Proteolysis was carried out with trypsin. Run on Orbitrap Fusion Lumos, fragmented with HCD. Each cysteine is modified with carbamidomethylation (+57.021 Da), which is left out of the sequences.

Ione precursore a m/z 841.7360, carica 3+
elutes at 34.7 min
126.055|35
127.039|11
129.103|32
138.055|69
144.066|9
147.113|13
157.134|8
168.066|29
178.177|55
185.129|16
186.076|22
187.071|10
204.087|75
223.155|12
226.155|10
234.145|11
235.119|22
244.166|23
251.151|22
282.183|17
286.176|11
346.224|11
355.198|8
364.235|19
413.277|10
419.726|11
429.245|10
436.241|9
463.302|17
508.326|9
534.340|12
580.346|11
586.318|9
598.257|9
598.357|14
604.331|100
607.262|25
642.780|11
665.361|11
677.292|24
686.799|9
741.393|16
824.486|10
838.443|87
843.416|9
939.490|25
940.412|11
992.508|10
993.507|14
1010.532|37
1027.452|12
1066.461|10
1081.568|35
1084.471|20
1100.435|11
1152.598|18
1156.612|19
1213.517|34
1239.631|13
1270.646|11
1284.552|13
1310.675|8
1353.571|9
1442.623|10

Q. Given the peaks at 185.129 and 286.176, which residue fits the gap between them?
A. gap=101.047; residue=threonine (T); residue mass=101.048

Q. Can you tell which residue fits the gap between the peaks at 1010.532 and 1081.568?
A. gap=71.036; residue=alanine (A); residue mass=71.037

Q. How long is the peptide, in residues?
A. Number of residues: 25.

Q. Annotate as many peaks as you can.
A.
y1 147.113
y2 234.145
y4 436.241
y6 604.331
y7 741.393
y8 838.443
y8^2 419.726
y9 939.490
y10 1010.532
y11 1081.568
y12 1152.598
y13 1239.631
y14 1310.675
b2 185.129
b3 286.176
b6 665.361
b8 940.412
b9 1027.452
b10 1084.471
b11 1213.517
b11^2 607.262
b12 1284.552
b12^2 642.780
b14 1442.623
y1-H2O 129.103
y6-H2O 586.318
y10-H2O 992.508
y10-NH3 993.507
b10-H2O 1066.461
b11-H2O^2 598.257
b13-H2O 1353.571
b13-H2O^2 677.292
a2 157.134
int GE 187.071
int IH-CO 223.155
int PH 235.119
int IH 251.151

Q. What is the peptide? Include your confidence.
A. IATIHECDSGEASAAATPHPATTSK
Confidence in the match: 99%

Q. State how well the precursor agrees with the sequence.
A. That is an error of +6.1 ppm, since the calculated m/z is 841.7309.

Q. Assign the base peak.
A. That peak, m/z 604.331, is y6: the last 6 residues (PATTSK), charge 1+.